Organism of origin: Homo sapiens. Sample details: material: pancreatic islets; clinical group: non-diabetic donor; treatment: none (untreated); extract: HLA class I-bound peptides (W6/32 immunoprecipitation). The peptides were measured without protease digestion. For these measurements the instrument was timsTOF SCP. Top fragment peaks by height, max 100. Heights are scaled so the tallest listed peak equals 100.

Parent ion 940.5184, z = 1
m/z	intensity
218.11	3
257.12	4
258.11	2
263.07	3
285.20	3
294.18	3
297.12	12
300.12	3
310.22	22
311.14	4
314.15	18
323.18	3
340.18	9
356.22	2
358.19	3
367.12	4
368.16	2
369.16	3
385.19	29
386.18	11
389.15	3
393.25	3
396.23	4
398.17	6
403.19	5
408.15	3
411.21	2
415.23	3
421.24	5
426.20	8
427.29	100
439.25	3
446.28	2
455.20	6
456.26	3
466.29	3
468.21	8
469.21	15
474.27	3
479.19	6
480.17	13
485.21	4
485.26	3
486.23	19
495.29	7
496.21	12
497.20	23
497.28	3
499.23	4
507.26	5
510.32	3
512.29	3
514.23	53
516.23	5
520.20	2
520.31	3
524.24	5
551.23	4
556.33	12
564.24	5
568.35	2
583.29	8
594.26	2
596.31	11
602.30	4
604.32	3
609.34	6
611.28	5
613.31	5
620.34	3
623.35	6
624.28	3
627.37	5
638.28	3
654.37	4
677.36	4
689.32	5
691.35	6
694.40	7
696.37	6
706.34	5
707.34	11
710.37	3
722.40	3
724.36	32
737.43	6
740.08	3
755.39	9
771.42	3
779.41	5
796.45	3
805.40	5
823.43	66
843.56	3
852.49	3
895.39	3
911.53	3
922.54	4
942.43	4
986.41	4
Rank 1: GQQAEPLVV, 0.99
Modified residues: none; Chemical formula: C41H69N11O14; Calculated monoisotopic mass: 939.5025 Da; Explained intensity: 57%; Backbone bonds with an ion: 6 of 8; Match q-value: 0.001; Residues whose order the peaks leave open: G1-Q3
Fragment annotation: 427.29 y4; 556.33 y5; 627.37 y6; 314.15 b3; 385.19 b4; 514.23 b5; 611.28 b6; 724.36 b7; 823.43 b8; 609.34 y6-H2O; 737.43 y7-H2O; 368.16 b4-NH3; 496.21 b5-H2O; 497.20 b5-NH3; 594.26 b6-NH3; 706.34 b7-H2O; 707.34 b7-NH3; 805.40 b8-H2O; 486.23 a5; 583.29 a6; 696.37 a7; 257.12 int(QQ); 310.22 int(PLV); 426.20 int(QAEP); 439.25 int(EPLV)